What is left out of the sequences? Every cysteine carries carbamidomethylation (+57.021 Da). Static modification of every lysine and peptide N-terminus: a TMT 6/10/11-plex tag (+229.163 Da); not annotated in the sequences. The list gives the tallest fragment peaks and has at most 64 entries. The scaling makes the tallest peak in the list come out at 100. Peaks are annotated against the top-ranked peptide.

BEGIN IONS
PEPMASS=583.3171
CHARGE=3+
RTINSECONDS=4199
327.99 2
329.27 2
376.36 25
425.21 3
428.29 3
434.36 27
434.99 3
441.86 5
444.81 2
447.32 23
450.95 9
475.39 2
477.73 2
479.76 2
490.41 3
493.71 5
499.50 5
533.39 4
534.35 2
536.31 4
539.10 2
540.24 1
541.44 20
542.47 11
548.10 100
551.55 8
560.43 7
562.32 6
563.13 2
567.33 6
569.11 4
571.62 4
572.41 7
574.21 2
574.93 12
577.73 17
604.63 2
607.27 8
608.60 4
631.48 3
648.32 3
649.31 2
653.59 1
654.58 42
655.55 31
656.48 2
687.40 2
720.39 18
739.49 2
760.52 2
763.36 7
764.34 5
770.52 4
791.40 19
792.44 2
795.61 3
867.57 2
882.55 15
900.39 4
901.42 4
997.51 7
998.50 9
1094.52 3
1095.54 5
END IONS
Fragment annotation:
- 533.39: y4
- 648.32: y5
- 763.36: y6
- 900.39: y7
- 450.95: y7++
- 997.51: y8
- 499.50: y8++
- 1094.52: y9
- 548.10: y9++
- 428.29: b2
- 541.44: b3
- 654.58: b4
- 376.36: b5++
- 608.60: b9++
- 577.73: precursor-H2O+++
- 649.31: y5 iso1
What it could be:
1) VVIIPPHDDCTPR [0.99]
Molecular formula: C74[13C]4H127N20[15N]O22S
Monoisotopic mass: 1746.9290 Da
Precursor mass error: +0.3 ppm
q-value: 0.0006
Neutral mass: 1746.929 Da
Order not fixed by the main ion series: V1-V2, C10-R13

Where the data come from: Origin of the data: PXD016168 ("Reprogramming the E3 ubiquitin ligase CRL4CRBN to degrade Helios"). The sample was obtained from Homo sapiens. The sample: run type: fraction series; strain: Jurkat; material: cells; health: T-cell acute lymphoblastic leukemia cell line; time: 4 hours; tmt channels: vehicle (DMSO) x3, ALV1 1 µM, ALV2 1 µM; fraction: 13. Protein digestion was performed with trypsin. MS2 spectra: CID, acquired on Orbitrap Fusion Lumos. Low-resolution MS/MS; allow 0.5 m/z on fragment masses.